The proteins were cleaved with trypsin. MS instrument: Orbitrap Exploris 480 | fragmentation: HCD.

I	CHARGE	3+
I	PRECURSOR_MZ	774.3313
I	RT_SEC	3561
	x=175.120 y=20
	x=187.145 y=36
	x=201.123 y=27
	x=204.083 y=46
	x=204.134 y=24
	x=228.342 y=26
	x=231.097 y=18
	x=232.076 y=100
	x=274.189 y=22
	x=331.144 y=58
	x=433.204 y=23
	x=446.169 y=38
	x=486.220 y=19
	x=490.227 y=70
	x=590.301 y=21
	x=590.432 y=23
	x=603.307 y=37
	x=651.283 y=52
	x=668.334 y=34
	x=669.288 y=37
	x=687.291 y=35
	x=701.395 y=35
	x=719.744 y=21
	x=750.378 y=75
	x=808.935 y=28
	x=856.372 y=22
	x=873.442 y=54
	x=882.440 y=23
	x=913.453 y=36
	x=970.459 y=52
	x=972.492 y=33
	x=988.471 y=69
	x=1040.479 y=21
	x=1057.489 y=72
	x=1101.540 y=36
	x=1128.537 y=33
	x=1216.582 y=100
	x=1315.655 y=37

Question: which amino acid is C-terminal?
Lysine, symbol K.

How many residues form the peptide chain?
Length: 21 residues.

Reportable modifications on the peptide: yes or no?
Yes. Reportable: carbamidomethylation on C8 and carbamidomethylation on C10.

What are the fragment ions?
y7 at 750.38, y10 at 1057.49, y5 at 490.23, y9 at 970.46, y6 at 603.31, b6-H2O at 669.29, y8 at 913.45, b6 at 687.29, y11 at 1128.54, y2 at 204.13, y4 at 433.20, y10-NH3 at 1040.48, a2 at 231.10

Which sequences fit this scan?
#1 EEQNSVVC[+57.0215]SC[+57.0215]ASGYFLGNDGK (99%)

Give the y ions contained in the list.
y2, y4, y5, y6, y7, y8, y9, y10 and y11.